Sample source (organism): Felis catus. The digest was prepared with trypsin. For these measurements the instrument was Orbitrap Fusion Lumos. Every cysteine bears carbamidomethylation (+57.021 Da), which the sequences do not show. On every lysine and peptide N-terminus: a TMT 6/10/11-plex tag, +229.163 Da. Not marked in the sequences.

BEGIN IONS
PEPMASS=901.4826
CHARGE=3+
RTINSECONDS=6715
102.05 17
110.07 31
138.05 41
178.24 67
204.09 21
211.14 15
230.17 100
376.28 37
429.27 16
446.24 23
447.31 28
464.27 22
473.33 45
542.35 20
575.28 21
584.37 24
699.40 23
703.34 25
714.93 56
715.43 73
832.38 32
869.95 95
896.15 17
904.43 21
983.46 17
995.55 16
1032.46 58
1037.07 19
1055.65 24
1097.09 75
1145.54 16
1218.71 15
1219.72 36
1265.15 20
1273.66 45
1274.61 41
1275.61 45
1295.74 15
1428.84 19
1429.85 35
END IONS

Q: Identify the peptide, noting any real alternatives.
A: SEEQEAELEPLYAQINRPK
Estimated confidence: 99%
Other candidates: none close

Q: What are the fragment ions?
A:
376.28	y1 +K
473.33	y2 +P
1055.65	y7
1218.71	y8 +Y
1428.84	y10 +PL
714.93	y10++
446.24	b2 +SE
575.28	b3 +E
703.34	b4 +Q
832.38	b5 +E
1032.46	b7 +AE
1145.54	b8 +L
102.05	imm(E)
230.17	intact tag
715.43	y10++ M+1